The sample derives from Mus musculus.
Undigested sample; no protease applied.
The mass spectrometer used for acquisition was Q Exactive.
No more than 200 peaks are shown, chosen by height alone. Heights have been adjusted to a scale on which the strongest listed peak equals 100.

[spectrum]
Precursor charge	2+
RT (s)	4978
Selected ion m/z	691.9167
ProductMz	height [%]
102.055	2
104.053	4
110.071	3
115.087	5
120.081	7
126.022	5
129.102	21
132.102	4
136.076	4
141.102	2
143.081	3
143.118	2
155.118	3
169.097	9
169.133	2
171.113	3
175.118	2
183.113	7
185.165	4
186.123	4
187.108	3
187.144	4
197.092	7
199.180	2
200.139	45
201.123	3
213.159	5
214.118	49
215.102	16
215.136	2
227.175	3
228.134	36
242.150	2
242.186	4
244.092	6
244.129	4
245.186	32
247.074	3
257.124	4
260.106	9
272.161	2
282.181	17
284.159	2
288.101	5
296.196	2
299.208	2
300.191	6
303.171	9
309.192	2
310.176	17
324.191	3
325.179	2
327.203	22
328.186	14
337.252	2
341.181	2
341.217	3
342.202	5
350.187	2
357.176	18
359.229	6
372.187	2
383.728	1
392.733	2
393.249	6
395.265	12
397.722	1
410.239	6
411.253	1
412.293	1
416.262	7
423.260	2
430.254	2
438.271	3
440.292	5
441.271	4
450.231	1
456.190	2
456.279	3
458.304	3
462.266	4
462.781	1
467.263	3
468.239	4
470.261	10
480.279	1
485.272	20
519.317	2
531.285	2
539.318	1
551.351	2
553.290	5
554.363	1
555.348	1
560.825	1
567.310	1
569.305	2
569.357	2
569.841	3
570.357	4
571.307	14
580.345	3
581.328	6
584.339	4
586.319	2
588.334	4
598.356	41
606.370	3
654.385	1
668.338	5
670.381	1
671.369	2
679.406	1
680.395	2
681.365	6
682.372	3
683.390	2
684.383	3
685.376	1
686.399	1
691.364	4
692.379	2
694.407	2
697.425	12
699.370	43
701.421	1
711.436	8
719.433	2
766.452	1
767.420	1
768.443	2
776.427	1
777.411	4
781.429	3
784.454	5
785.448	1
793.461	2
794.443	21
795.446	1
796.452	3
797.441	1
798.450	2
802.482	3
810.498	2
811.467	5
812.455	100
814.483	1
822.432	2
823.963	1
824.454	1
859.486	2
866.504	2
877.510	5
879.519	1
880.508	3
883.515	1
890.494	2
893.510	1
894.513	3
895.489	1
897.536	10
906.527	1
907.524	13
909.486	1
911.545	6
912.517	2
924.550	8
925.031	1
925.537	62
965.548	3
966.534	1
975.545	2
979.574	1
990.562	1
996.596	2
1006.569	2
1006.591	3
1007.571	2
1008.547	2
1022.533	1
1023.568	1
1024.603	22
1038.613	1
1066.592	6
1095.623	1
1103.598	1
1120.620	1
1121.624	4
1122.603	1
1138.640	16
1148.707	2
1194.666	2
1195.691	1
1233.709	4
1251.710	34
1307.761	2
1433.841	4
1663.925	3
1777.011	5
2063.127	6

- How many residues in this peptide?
  12 residues in total.

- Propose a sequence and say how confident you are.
  [Acetyl]-ATLKDQLIVNLL
Confidence in the match: 99%

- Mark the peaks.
  132.102 y_1
185.165 internal IV-CO
186.123 internal VN-CO
187.108 a_2
197.092 b_2-H2O
200.139 internal NL-CO
213.159 internal IV
214.118 internal VN
215.102 b_2
227.175 y_2-H2O
228.134 internal NL
242.150 internal QL
242.186 internal LK
244.092 internal DQ
244.129 internal KD
245.186 y_2
300.191 a_3
310.176 b_3-H2O
327.203 internal IVN
328.186 b_3
341.181 b_6-H2O++
341.217 y_3-H2O
342.202 y_3-NH3
350.187 b_6++
357.176 internal DQL
359.229 y_3
372.187 internal KDQ
397.722 b_7-H2O++
438.271 b_4-H2O
441.271 y_4-NH3
456.279 b_4
458.304 y_4
470.261 internal DQLI
485.272 internal LKDQ
519.317 y_9-H2O++
553.290 b_5-H2O
554.363 y_5-NH3
560.825 b_10-H2O++
571.307 b_5
671.369 a_6
681.365 b_6-H2O
682.372 b_6-H2O 13C
699.370 b_6
784.454 a_7
794.443 b_7-H2O
795.446 b_7-H2O 13C
812.455 b_7
897.536 a_8
907.524 b_8-H2O
925.537 b_8
1006.591 b_9-H2O
1024.603 b_9
1038.613 y_9-NH3
1120.620 b_10-H2O
1121.624 b_10-NH3
1138.640 b_10
1233.709 b_11-H2O
1251.710 b_11